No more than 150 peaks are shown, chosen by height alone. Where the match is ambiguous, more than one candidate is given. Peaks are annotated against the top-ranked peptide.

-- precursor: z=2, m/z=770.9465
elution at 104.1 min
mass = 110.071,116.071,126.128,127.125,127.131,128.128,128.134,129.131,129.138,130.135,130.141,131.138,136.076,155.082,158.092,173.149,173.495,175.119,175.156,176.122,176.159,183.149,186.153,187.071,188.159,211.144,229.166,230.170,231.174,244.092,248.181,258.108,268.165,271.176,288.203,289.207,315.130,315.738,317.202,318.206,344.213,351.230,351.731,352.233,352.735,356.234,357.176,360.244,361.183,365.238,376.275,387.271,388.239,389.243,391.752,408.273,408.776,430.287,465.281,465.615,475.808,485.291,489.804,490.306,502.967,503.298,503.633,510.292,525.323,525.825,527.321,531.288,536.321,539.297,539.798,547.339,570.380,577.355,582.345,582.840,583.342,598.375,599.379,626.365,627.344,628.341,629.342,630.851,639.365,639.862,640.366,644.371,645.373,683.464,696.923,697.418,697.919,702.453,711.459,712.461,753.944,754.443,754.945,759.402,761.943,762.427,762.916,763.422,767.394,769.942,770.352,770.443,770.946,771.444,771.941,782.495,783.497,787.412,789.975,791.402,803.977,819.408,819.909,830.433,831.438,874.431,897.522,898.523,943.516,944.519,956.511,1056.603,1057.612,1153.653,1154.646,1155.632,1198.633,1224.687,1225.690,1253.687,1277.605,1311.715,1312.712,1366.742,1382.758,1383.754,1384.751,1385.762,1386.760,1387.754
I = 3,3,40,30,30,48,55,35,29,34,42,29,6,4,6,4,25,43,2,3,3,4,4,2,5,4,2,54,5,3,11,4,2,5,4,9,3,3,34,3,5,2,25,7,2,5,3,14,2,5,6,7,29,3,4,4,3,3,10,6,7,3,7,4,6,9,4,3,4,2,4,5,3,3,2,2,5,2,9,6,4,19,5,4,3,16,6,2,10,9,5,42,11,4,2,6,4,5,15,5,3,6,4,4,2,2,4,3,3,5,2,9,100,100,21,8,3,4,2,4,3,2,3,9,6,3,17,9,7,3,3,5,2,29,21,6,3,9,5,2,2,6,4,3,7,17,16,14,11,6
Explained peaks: y1 +R 175.119, y2 +L 288.203, y3 +V 387.271, y5 +QE 644.371, y6 +D 759.402, y7 +A 830.433, y8 +I 943.516, y9 +L 1056.603, y10 +P 1153.653, y11 +A 1224.687, b1 +(+229.16)-S 317.202, b2 +A 388.239, b3 +P 485.291, b4 +L 598.375, b5 +I 711.459, b6 +A 782.495, b7 +D 897.522, b10 +QEV 1253.687, y1-NH3 158.092, y2-NH3 271.176, y5-H2O 626.365, y5-NH3 627.344, a1 289.207, a2 360.244, a4 570.380, a5 683.464, a10 1225.690, parent-H2O++ 761.943, parent-NH3++ 762.427, parent++ 770.946, int PL-CO 183.149, int AD 187.071, int PL 211.144, int DQ 244.092, int QE 258.108, int ADQ 315.130, int QEV 357.176, int PLIAD 510.292, tag ion 230.170, reporter 126.128, reporter 127.125, reporter 127.131, reporter 128.128, reporter 128.134, reporter 129.131, reporter 129.138, reporter 130.135, reporter 130.141, reporter 131.138, y1 13C 176.122, tag ion 13C 231.174, b1 13C 318.206, b2 13C 389.243, b4 13C 599.379, y5 13C 645.373, b5 13C 712.461, parent++ 13C 771.444, parent++ 13C2 771.941, b6 13C 783.497, y7 13C 831.438, b7 13C 898.523, y8 13C 944.519, y9 13C 1057.612, y10 13C 1154.646
Call: (+229.16)-SAPLIADQEVLR, firm, 99%
Molecular formula: C65[13C]4H118N17[15N]O21
Calculated mass: 1539.8823 Da
Explained intensity: 70%
Observed mass: 1539.878 Da

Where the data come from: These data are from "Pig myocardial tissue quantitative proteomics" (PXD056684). Origin (species): Sus scrofa domesticus. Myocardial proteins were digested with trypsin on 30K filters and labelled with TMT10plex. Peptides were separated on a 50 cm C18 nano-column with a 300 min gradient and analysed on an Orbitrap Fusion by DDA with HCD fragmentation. Recorded for this sample: strain: Large White; material: myocardial tissue. Digestion of the proteins employed trypsin. Mass spectrometer Orbitrap Fusion, fragmentation HCD.